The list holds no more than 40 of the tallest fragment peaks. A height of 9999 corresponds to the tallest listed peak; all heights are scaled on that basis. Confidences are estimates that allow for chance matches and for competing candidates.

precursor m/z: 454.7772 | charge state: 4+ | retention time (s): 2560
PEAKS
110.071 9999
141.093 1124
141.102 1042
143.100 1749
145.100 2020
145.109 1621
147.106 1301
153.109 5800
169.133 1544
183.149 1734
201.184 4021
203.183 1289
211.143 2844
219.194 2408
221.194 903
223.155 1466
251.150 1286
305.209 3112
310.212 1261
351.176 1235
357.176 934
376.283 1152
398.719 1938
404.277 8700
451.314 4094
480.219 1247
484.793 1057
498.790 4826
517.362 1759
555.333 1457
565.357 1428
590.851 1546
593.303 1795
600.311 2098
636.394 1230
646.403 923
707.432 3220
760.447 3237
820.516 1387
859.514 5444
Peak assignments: H immonium at 110.07 | int(HI-CO) at 223.16 | int(HI) at 251.15 | cleaved tag at 305.21 | int(NVH) at 351.18 | int(LEN) at 357.18 | a1 at 376.28 | b1 at 404.28 | y1 at 451.31 | int(ENVH) at 480.22 | b6++ at 498.79 | b2 at 517.36 | b7++ at 555.33 | y2 at 565.36 | b8++ at 590.85 | y3 at 636.39 | b3 at 646.40 | y4 at 707.43 | b4 at 760.45 | y5 at 820.52 | b5 at 859.51
Call: [iTRAQ8plex]-VLENVHIAANK[iTRAQ8plex] (confidence 99%)
Modified residues: an iTRAQ 8-plex tag on the N-terminus and an iTRAQ 8-plex tag on K11; Theoretical neutral mass: 1815.0828 Da; Intensity explained: 61%; Precursor neutral mass: 1815.080 Da; Order not fixed by the main ion series: none

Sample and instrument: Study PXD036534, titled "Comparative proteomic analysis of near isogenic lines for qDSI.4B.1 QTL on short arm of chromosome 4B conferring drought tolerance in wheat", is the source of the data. Organism: Triticum aestivum. Proteins were cut into peptides with trypsin. Instrument: Q Exactive HF.